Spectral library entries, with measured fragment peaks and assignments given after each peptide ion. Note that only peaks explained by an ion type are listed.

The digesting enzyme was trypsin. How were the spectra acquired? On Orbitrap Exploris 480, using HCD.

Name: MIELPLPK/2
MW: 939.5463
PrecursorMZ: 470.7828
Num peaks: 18
104.053 327 immonium M
129.102 194 y1-H2O
183.149 103 internal-LP-CO
211.144 102 internal-LP
215.140 49 internal-IE-CO
217.137 999 a2
226.156 49 y2-H2O
243.134 90 internal-IE
244.166 464 y2
245.133 163 b2
340.187 93 internal-ELP
374.176 95 b3
454.303 382 y4
567.386 188 y5
678.416 128 y6-H2O
679.407 59 y6-NH3
696.430 726 y6
809.521 262 y7
Confidence: very strong

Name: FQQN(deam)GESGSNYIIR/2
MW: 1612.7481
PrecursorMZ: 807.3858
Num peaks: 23
101.071 147 immonium Q
120.081 999 immonium F
175.120 233 y1
187.073 85 internal-GE
259.108 195 b2-NH3
276.136 667 b2
288.205 162 y2
401.289 122 y3
404.194 80 b3
564.353 123 y4
660.817 289 y12-H2O^2+
724.849 139 y13-H2O^2+
765.430 104 y6
822.455 407 y7
909.484 696 y8
1038.527 145 y9
1095.547 579 y10
1193.556 78 y11-NH3
1210.578 851 y11
1320.631 118 y12-H2O
1321.610 290 y12-NH3
1338.634 931 y12
1449.674 106 y13-NH3
Confidence: very strong